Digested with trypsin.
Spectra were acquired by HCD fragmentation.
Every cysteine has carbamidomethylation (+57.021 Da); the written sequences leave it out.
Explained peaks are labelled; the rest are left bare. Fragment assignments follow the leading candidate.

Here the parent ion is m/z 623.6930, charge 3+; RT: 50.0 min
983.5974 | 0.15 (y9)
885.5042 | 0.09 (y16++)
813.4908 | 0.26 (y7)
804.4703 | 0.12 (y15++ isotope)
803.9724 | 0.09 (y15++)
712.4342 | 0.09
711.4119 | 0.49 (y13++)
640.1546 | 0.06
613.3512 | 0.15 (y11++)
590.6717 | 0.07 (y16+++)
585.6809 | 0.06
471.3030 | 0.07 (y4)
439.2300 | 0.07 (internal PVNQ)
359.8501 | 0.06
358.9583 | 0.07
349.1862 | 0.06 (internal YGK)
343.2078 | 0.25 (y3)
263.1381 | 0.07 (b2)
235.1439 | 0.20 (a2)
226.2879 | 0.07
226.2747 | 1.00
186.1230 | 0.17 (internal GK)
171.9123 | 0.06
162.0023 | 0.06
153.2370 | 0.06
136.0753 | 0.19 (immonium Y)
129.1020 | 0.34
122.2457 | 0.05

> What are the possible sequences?
VYGKPVNQGITQLKPAR
Conf.: 0.99